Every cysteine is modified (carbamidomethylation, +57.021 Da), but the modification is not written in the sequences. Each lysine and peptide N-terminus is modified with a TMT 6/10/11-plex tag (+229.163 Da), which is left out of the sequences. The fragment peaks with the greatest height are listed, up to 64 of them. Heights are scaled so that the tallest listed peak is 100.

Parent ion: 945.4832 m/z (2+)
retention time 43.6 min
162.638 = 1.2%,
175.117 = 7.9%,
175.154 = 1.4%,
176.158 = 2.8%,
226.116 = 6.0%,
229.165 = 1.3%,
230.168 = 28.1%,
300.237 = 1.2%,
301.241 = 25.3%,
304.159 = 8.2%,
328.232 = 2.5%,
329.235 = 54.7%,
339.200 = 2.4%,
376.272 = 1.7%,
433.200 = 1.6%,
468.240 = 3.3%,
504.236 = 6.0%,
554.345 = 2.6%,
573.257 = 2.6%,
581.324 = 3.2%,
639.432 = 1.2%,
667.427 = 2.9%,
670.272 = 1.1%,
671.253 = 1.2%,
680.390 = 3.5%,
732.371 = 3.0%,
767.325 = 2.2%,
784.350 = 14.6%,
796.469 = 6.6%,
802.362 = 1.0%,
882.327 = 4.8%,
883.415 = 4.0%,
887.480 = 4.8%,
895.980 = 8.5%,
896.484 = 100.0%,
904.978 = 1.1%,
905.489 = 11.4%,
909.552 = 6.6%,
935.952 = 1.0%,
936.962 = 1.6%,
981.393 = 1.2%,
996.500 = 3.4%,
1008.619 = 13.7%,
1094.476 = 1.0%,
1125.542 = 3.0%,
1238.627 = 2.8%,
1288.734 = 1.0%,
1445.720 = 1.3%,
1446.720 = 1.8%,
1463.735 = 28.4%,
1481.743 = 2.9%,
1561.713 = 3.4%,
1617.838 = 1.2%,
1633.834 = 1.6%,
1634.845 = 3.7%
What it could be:
1. VPQLEIVPNS[Phospho]AEER	0.99
Modifications: phosphorylation on S10
Formula: C76[13C]4H134N20[15N]O29P
Monoisotopic mass: 1888.9498 Da
Error: +1.1 ppm
Bonds covered: 10 of 13
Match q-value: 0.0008
Organism: Bos taurus
Observed mass: 1888.952 Da
Assignments: y1 at 175.117; internal-PQ at 226.116; tag ion at 230.168; a1 at 301.241; y2 at 304.159; b1 at 329.235; internal-PQL at 339.200; y3 at 433.200; internal-PQLE at 468.240; y4 at 504.236; b3 at 554.345; y5-98 at 573.257; internal-PQLEI at 581.324; a4 at 639.432; b4 at 667.427; internal-PQLEIV at 680.390; y13-98(2+) at 732.371; y7-98 at 784.350; b5 at 796.469; y7 at 882.327; y8-98 at 883.415; prec-98(2+) at 896.484; b6 at 909.552; prec-17(2+) at 936.962; y8 at 981.393; y9-98 at 996.500; b7 at 1008.619; y9 at 1094.476; y10-98 at 1125.542; y11-98 at 1238.627; b10-98 at 1288.734; y13-98 at 1463.735; y13 at 1561.713

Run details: Source species: Clostridium acetobutylicum. Experimental condition: medium: P2 fermentation medium. The sample was digested using trypsin. The spectra come from Q Exactive, and fragmentation was by HCD.